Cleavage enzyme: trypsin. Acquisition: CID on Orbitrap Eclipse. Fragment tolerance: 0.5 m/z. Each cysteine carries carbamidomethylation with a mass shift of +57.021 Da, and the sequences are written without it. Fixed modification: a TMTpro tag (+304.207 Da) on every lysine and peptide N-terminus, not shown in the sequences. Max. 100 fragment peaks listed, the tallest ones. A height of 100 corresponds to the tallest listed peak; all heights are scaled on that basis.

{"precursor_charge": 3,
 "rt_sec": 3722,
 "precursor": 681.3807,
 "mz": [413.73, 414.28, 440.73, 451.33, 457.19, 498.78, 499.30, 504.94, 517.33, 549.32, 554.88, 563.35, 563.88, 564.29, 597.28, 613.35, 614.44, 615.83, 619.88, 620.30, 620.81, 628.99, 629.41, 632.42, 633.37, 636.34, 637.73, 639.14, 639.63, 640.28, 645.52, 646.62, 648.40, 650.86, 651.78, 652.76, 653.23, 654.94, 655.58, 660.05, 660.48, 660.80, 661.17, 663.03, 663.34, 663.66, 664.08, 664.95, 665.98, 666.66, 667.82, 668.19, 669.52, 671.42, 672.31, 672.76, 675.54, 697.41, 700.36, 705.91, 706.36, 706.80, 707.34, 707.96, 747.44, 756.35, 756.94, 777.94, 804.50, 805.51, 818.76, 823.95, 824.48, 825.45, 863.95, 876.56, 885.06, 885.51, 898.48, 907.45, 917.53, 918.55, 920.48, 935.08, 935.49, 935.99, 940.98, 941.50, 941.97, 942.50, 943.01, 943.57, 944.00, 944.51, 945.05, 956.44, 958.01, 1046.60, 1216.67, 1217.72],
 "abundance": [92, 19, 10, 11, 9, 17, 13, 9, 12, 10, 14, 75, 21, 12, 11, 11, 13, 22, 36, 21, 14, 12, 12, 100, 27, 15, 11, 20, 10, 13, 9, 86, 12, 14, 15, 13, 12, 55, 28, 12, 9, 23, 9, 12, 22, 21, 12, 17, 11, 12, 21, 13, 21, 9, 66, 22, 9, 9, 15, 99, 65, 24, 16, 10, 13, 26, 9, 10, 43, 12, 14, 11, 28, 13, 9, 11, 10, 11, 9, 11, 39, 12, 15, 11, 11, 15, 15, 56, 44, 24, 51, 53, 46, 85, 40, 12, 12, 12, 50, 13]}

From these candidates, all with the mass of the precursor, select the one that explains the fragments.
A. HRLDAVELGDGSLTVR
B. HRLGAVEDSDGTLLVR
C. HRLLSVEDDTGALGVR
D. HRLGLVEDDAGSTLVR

A, i.e. HRLDAVELGDGSLTVR. Matched b and y ions by option: 15 for A, 3 for B, 3 for C and 9 for D.

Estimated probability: 0.99
Fragment ions: b4^2 or b8^3 at 413.73; b7^2 at 563.35; b8^2 at 619.88; y6 at 632.42; y6 isotope at 633.37; b9^2 at 648.40; y13^2 at 666.66; b10^2 at 705.91; y7 at 747.44; b12^2 at 777.94; y8 at 804.50; y8 isotope at 805.51; b14^2 at 885.06; y9 at 917.53; y9 isotope at 918.55; y10 at 1046.60; y12 at 1216.67; y12 isotope at 1217.72